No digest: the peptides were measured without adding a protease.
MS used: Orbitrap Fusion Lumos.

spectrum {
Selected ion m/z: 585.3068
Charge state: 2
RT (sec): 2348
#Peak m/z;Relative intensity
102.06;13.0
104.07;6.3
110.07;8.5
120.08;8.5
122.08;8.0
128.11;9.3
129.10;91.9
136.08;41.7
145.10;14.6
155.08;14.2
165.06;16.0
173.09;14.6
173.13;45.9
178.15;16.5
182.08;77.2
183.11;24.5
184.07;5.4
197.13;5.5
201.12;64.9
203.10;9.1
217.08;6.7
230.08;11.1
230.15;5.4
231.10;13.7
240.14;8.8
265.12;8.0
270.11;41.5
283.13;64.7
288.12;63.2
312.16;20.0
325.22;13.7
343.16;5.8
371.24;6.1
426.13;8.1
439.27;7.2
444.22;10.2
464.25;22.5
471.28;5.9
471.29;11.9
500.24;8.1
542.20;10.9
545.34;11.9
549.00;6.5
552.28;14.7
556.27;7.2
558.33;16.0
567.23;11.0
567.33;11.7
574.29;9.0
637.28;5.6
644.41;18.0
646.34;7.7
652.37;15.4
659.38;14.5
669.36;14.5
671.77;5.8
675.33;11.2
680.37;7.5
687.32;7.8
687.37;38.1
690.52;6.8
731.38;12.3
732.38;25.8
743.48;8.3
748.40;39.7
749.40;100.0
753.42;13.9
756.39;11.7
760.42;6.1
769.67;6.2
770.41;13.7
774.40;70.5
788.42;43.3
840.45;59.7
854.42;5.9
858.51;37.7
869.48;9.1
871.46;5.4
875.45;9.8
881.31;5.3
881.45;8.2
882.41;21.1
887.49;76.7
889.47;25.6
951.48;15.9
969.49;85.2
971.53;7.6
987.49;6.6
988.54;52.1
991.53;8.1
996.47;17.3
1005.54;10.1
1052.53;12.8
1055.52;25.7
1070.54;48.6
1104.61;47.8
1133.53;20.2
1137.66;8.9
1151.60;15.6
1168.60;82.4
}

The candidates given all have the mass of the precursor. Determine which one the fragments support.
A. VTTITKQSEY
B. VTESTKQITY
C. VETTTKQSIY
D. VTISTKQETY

B fits best. Ion types: b and y; matched: 5 for A, 12 for B, 6 for C and 7 for D.

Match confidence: 0.99
Peaks accounted for: 102.06 immonium E; 136.08 immonium Y; 173.13 a2; 182.08 y1; 183.11 b2-H2O; 201.12 b2; 265.12 y2-H2O; 283.13 y2; 312.16 b3-H2O; 471.29 internal TKQI; 500.24 b5-H2O; 646.34 b6; 652.37 y5; 753.42 y6; 756.39 b7-H2O; 774.40 b7; 840.45 y7; 869.48 b8-H2O; 887.49 b8; 951.48 y8-H2O; 969.49 y8; 988.54 b9; 1052.53 y9-H2O; 1070.54 y9